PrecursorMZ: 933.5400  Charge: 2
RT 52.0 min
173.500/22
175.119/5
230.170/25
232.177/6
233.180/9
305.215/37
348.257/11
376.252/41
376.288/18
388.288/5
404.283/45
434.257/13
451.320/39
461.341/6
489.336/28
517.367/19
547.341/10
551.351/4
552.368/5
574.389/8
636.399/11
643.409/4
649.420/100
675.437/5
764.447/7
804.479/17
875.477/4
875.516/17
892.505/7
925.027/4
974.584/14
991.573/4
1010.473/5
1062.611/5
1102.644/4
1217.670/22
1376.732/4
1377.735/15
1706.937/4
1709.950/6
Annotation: 451.320 is y1+ +K[+304.2071], 552.368 is y2+ +T, 649.420 is y3+ +P, 764.447 is y4+ +D, 892.505 is y5+ +Q, 991.573 is y6+ +V, 1062.611 is y7+ +A, 404.283 is b1+ +[+304.2071]-V, 517.367 is b2+ +L, 574.389 is b3+ +G, 675.437 is b4+ +T, 804.479 is b5+ +E, 875.516 is b6+ +A, 974.584 is b7+ +V, 1102.644 is b8+ +Q, 1217.670 is b9+ +D, 875.477 is y5-NH3+, 376.288 is a1+, 925.027 is precursor-NH3++, 305.215 is intact tag
Likeliest peptide: [+304.2071]-VLGTEAVQDPTK[+304.2071]
Estimated probability: 0.99
Theoretical neutral mass: 1865.0755 Da
Precursor mass error: -5.4 ppm
Precursor neutral mass: 1865.065 Da
Residues the ladder does not order: none

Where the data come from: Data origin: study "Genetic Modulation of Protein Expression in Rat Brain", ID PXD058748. Biological source: Rattus norvegicus. Digestion was done with trypsin. Acquisition: HCD on Orbitrap Fusion.